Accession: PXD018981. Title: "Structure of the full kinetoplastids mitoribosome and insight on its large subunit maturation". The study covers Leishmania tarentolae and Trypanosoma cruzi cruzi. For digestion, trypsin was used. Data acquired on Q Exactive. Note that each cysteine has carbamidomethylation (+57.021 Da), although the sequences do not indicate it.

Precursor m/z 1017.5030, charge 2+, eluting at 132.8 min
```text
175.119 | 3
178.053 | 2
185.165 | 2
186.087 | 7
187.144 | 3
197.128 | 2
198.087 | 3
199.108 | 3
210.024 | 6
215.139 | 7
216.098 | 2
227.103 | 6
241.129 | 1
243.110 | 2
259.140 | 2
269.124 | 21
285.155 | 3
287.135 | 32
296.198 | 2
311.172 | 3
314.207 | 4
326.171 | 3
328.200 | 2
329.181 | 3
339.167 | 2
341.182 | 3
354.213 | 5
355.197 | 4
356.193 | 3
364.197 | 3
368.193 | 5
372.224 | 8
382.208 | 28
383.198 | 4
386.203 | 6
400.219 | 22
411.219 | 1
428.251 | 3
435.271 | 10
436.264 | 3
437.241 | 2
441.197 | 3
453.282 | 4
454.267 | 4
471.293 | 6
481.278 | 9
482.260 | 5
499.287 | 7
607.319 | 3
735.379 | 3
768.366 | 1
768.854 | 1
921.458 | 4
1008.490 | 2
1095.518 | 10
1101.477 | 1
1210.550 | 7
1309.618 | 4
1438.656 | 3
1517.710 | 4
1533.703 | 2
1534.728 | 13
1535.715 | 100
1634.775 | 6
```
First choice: ANTLVPEVN(deam)SSWQGDFIR
Conf.: 99%
Close rivals: -
Theoretical neutral mass: 2032.9854 Da
Precursor error: +3.0 ppm
Explained intensity: 81%
Backbone bonds with an ion: 14 of 17
Measured neutral mass: 2032.991 Da
Residues whose order the peaks leave open: A1-N2, G14-D15, F16-I17
Labelled peaks:
```text
175.119 | 3 y1
178.053 | 2 unassigned
185.165 | 2 unassigned
186.087 | 7 b2
187.144 | 3 int TL-CO
197.128 | 2 int VP
198.087 | 3 int NT-H2O
199.108 | 3 int PE-CO
210.024 | 6 unassigned
215.139 | 7 int TL
216.098 | 2 int NT
227.103 | 6 int PE
241.129 | 1 unassigned
243.110 | 2 unassigned
259.140 | 2 a3
269.124 | 21 b3-H2O
285.155 | 3 unassigned
287.135 | 32 b3
296.198 | 2 int TLV-H2O
311.172 | 3 int NTL-H2O
314.207 | 4 int TLV
326.171 | 3 int VPE
328.200 | 2 unassigned
329.181 | 3 int NTL
339.167 | 2 unassigned
341.182 | 3 unassigned
354.213 | 5 unassigned
355.197 | 4 unassigned
356.193 | 3 unassigned
364.197 | 3 unassigned
368.193 | 5 unassigned
372.224 | 8 a4
382.208 | 28 b4-H2O
383.198 | 4 unassigned
386.203 | 6 unassigned
400.219 | 22 b4
411.219 | 1 unassigned
428.251 | 3 int NTLV
435.271 | 10 y3
436.264 | 3 unassigned
437.241 | 2 unassigned
441.197 | 3 int PEVN(deam)
453.282 | 4 unassigned
454.267 | 4 unassigned
471.293 | 6 a5
481.278 | 9 b5-H2O
482.260 | 5 b5-NH3
499.287 | 7 b5
607.319 | 3 y5
735.379 | 3 y6
768.366 | 1 y13++
768.854 | 1 unassigned
921.458 | 4 y7
1008.490 | 2 y8
1095.518 | 10 y9
1101.477 | 1 unassigned
1210.550 | 7 y10
1309.618 | 4 y11
1438.656 | 3 y12
1517.710 | 4 y13-H2O
1533.703 | 2 unassigned
1534.728 | 13 unassigned
1535.715 | 100 y13
1634.775 | 6 y14
```